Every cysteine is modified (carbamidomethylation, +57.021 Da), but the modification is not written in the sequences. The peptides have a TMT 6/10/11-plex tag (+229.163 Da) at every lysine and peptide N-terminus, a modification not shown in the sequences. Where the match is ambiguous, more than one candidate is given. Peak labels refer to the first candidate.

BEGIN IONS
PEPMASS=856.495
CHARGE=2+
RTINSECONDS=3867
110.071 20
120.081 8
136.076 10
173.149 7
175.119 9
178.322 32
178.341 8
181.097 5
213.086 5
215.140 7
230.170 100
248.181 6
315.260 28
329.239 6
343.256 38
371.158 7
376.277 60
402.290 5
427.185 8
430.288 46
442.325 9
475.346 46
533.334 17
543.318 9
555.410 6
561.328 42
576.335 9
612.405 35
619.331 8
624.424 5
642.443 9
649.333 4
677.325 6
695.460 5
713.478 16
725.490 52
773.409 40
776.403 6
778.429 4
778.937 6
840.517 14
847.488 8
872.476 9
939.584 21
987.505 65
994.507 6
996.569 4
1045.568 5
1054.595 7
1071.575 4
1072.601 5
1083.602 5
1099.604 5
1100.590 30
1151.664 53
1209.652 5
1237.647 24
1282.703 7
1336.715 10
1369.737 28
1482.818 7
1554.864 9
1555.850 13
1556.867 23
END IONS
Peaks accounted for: 110.071: imm. H; 213.086: int. PD; 230.170: whole tag; 315.260: a1; 343.256: b1; 376.277: y1; 402.290: a2; 427.185: int. PDVD; 430.288: b2; 475.346: y2; 533.334: a3; 543.318: b3-H2O; 561.328: b3; 576.335: y8(2+); 612.405: y3; 619.331: b9(2+); 677.325: int. PDVDLH; 725.490: y4; 773.409: b5; 840.517: y5; 847.488: parent-H2O(2+); 872.476: b6; 939.584: y6; 987.505: b7; 1072.601: a8; 1100.590: b8; 1151.664: y8; 1209.652: a9; 1237.647: b9; 1282.703: y9; 1336.715: b10; 1369.737: y10
ID: ISMPDVDLHVK (0.99)
Mods: only the fixed ones
Chemical formula: C71[13C]8H132N16[15N]2O21S
Matched intensity: 76%
Cleavages seen: 9 of 10
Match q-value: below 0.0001
Protein's organism: Homo sapiens
Order not fixed by the main ion series: P4-D5

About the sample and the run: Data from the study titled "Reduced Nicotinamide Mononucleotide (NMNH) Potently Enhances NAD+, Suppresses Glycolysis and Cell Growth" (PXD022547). The biological material was derived from Homo sapiens. Recorded for this sample: material: cultured cells. Peptides were produced with trypsin as the protease. Instrument: Orbitrap Fusion Lumos; fragmentation: HCD.